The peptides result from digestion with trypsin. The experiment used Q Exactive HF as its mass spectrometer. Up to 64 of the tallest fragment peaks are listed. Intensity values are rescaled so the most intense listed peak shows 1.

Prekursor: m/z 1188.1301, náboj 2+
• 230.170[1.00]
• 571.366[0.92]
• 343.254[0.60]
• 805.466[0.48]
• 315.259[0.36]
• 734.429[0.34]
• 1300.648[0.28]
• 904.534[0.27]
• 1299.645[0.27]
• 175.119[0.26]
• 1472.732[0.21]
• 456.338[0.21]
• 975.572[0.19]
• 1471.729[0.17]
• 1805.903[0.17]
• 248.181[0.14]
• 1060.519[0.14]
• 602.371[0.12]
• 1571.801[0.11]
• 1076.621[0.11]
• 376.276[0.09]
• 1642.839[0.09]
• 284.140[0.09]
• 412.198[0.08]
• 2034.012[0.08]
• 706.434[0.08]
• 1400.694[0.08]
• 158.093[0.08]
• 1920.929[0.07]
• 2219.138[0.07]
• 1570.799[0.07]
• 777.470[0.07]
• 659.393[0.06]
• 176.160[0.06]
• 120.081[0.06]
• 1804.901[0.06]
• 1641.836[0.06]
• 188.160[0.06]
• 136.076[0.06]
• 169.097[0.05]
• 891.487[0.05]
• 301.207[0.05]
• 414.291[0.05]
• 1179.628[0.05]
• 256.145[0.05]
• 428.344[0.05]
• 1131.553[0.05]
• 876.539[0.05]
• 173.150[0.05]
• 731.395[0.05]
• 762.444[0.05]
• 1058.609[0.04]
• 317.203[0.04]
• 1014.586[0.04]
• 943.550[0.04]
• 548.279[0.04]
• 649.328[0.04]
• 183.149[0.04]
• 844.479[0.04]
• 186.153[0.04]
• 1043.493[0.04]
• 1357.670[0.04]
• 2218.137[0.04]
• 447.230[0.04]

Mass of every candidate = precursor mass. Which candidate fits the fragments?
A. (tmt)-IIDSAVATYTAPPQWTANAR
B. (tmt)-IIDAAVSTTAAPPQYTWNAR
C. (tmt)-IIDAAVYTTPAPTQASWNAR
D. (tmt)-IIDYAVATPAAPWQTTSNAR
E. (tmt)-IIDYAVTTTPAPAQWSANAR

The answer is D.

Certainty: 99%
Matched peaks: 136.076: imm Y; 158.093: y1-NH3; 169.097: int(PA); 175.119: y1; 230.170: tag ion; 256.145: int(PW-CO); 284.140: int(PW); 315.259: a1; 343.254: b1; 412.198: int(PWQ); 428.344: a2; 447.230: y4; 456.338: b2; 548.279: y5; 571.366: b3; 649.328: y6; 706.434: a4; 734.429: b4; 777.470: a5; 805.466: b5; 876.539: a6; 904.534: b6; 975.572: b7; 1043.493: y9-NH3; 1058.609: b8-H2O; 1060.519: y9; 1076.621: b8; 1131.553: y10; 1179.628: prec-NH3++; 1299.645: y12; 1300.648: y12 isotope; 1400.694: y13; 1471.729: y14; 1472.732: y14 isotope; 1570.799: y15; 1571.801: y15 isotope; 1641.836: y16; 1642.839: y16 isotope; 1804.901: y17